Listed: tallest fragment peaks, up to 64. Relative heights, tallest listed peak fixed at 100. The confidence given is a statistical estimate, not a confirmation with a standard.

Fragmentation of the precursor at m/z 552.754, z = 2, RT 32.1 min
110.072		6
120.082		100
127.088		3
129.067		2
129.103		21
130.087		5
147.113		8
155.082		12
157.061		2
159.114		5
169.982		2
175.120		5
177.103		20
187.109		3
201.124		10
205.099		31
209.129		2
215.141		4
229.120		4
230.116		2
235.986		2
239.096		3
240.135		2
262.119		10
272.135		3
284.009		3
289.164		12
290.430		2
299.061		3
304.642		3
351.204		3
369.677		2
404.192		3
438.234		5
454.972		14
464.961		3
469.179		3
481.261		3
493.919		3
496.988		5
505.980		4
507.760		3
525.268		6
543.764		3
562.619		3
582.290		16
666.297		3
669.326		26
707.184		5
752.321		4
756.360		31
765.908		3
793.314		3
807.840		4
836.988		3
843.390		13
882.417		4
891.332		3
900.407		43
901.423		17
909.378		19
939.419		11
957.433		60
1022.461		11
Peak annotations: 147.113 -> y1; 351.204 -> y3; 438.234 -> y4; 525.268 -> y5; 582.290 -> y6; 669.326 -> y7; 756.360 -> y8; 843.390 -> y9; 900.407 -> y10; 957.433 -> y11; 205.099 -> b2; 262.119 -> b3; 129.103 -> y1-H2O; 130.087 -> y1-NH3; 369.677 -> y8-H2O²⁺; 939.419 -> y11-H2O; 793.314 -> b10-H2O; 177.103 -> a2; 120.082 -> immonium F
Likeliest peptide: FGGSSSGSSGFK
Confidence in the match: 99%
Alternatives: none close
Mods: none
Calculated mass: 1103.4884 Da
Share of listed intensity explained: 66%
Backbone bonds with an ion: 10 of 11
Protein match: DnaJ homolog subfamily B member 8 (DNAJB8, Q8NHS0)
Protein's organism: Homo sapiens
Precursor neutral mass: 1103.493 Da

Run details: Biological source: Homo sapiens. Fragmentation used: HCD.